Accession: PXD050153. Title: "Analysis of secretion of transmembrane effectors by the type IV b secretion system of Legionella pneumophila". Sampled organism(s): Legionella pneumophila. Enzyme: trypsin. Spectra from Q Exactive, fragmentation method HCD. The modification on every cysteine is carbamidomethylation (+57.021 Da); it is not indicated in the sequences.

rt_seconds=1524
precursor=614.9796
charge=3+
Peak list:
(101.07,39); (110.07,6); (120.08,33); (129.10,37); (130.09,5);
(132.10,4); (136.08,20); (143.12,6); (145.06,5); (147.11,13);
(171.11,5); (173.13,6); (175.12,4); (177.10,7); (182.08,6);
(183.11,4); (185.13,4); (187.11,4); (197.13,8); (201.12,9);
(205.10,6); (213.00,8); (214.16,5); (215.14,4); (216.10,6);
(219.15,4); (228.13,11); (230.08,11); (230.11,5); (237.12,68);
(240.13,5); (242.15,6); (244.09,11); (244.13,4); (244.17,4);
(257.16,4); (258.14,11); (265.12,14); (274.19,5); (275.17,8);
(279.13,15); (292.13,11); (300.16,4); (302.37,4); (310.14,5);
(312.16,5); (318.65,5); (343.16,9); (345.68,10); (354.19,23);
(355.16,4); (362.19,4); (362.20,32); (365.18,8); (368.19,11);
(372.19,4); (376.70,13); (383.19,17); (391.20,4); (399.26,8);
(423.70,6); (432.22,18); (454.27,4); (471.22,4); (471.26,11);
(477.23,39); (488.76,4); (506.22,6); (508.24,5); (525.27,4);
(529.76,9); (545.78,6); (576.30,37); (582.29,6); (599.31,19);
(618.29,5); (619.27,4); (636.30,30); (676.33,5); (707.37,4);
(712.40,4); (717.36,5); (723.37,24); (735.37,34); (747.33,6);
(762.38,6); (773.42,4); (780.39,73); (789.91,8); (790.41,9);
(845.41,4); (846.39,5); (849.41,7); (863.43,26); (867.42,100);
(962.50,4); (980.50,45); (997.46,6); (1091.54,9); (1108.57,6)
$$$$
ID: TYKDQVQLSGFVDSQK
Confidence in the match: almost certain
Calculated monoisotopic mass: 1841.9159 Da; Cleavages seen: 13 of 15; Source protein: BON domain-containing protein (osmY_2, A0A130QCT0); Organism: Legionella pneumophila; Neutral mass: 1841.917 Da
Peak labels:
101.07 → immonium Q
120.08 → immonium F
129.10 → y1-H2O
130.09 → y1-NH3
136.08 → immonium Y
145.06 → internal-SG
147.11 → y1
173.13 → internal-LS-CO
177.10 → internal-GF-CO
183.11 → internal-LS-H2O
201.12 → internal-LS
205.10 → internal-GF
214.16 → internal-QL-CO
216.10 → internal-SQ
228.13 → internal-QV
230.11 → y4-H2O^2
237.12 → a2
242.15 → internal-QL
244.09 → internal-DQ
244.13 → internal-KD
257.16 → y2-H2O
258.14 → y2-NH3
265.12 → b2
275.17 → y2
292.13 → internal-SGF
310.14 → b5-NH3^2
318.65 → b5^2
343.16 → internal-DQV
362.19 → y6^2
362.20 → y3
368.19 → b6^2
372.19 → internal-KDQ
391.20 → internal-SGFV
423.70 → b7-NH3^2
432.22 → b7^2
471.22 → internal-DQVQ
471.26 → internal-KDQV
477.23 → y4
488.76 → b8^2
508.24 → b4
545.78 → y10-H2O^2
576.30 → y5
618.29 → b5-H2O
619.27 → b5-NH3
636.30 → b5
707.37 → a6
717.36 → b6-H2O
723.37 → y6
735.37 → b6
762.38 → y7-H2O
780.39 → y7
789.91 → y14^2
790.41 → y14^2 isotope
845.41 → b7-H2O
846.39 → b7-NH3
849.41 → y8-H2O
863.43 → b7
867.42 → y8
962.50 → y9-H2O
980.50 → y9
1091.54 → y10-NH3
1108.57 → y10